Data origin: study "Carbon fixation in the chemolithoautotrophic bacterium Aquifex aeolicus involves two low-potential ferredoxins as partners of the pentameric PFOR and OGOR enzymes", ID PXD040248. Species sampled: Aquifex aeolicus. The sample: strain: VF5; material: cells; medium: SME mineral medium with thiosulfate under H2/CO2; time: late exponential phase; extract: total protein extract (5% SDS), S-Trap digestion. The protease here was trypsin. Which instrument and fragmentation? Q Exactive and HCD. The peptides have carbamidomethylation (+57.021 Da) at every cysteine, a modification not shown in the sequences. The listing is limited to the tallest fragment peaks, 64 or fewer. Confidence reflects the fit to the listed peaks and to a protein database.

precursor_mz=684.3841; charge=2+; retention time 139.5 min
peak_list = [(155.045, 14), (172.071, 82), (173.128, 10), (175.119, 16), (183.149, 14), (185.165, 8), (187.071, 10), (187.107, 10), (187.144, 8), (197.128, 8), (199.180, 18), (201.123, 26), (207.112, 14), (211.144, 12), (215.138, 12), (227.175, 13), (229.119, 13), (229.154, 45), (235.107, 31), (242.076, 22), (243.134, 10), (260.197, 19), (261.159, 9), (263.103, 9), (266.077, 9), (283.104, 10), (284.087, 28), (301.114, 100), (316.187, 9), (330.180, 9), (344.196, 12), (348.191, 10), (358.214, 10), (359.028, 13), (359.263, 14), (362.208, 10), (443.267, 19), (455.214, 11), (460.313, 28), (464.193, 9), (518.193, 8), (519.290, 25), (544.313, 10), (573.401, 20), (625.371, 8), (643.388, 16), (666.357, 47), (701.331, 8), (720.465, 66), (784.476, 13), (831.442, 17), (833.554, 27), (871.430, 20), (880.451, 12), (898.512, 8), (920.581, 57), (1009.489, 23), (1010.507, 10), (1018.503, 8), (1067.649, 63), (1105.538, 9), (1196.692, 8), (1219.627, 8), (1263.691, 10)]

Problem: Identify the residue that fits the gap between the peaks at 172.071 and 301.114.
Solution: They sit 129.043 apart, and that matches glutamate (E) (residue mass 129.043).

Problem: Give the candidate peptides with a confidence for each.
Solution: NGEFSIFLTVIK (confidence 99%)

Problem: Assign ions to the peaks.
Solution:
301.114: b_3
172.071: b_2
720.465: y_6
1067.649: y_9
920.581: y_8
235.107: internal FS
460.313: y_4
284.087: b_3-17
833.554: y_7
201.123: internal SI
1009.489: b_9
573.401: y_5
260.197: y_2
359.263: y_3
155.045: b_2-17
207.112: internal FS-28
215.138: internal LT
344.196: internal FLT-18
173.128: internal SI-28
187.071: internal GE
362.208: internal FLT
348.191: internal FSI
283.104: b_3-18
261.159: internal IF
330.180: internal FSI-18
197.128: internal LT-18
187.144: internal LT-28
518.193: b_5-17
1196.692: y_10

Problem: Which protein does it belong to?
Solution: Uncharacterized protein aq_805 (aq_805, O66989), residues 144 to 155.

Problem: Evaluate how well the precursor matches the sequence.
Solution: The theoretical m/z is 684.3821, which gives an error of +2.9 ppm.

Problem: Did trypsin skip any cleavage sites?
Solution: No missed cleavages.